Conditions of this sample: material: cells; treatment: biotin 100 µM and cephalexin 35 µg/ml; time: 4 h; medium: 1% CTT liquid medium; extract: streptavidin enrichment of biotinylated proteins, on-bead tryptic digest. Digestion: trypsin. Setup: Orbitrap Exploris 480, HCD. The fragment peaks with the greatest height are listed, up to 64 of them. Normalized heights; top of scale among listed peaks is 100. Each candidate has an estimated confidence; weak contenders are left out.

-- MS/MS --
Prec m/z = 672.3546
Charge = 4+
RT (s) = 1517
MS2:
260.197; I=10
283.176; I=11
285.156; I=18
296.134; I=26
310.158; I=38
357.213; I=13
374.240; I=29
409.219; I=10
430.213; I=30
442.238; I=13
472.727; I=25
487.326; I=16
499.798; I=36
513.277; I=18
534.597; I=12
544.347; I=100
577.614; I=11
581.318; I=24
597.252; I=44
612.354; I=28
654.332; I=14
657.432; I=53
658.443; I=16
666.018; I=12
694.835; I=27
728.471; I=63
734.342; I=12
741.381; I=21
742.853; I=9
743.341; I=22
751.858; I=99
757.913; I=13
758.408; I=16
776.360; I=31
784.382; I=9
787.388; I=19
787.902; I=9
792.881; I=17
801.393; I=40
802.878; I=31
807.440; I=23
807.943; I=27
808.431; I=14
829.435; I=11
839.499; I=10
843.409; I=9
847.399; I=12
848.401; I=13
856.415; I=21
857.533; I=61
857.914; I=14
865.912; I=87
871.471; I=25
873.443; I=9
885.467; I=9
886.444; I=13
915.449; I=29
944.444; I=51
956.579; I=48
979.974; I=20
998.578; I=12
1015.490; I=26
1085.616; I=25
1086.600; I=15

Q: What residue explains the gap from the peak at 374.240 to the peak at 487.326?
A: For a gap of 113.086, the match is leucine or isoleucine (L/I), with residue mass 113.084.

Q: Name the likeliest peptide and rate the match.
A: ARVDAVEDKTSSENVEVEALGINLK (99%)

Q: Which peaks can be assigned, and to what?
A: y2 = 260.20, int(GIN) = 285.16, y3-NH3 = 357.21, y3 = 374.24, b4 = 442.24, y4 = 487.33, b5 = 513.28, b15+++ = 534.60, y5 = 544.35, b16+++ = 577.61, b6 = 612.35, y6 = 657.43, b13++ = 694.84, y7 = 728.47, b7 = 741.38, b14-H2O++ = 742.85, b14-NH3++ = 743.34, b14++ = 751.86, y14++ = 757.91, y14++ M+1 = 758.41, y22+++ = 787.39, b15-NH3++ = 792.88, b15++ = 801.39, y8-H2O = 839.50, b8 = 856.42, b16++ = 865.91, b17++ = 915.45, y9 = 956.58, b18++ = 979.97, b19++ = 1015.49, y10 = 1085.62

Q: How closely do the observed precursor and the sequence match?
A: The error is +2.7 ppm relative to the theoretical m/z of 672.3528.

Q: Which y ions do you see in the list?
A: y2, y3, y4, y5, y6, y7, y9, y10, y14 and y22.

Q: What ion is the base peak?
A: The peak at m/z 544.347 is assigned to y5, which represents the last 5 residues (GINLK), charge 1+.

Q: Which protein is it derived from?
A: Lon protease 2 (lon2, P36774), residues 134 to 158 (shared; other genes: 1).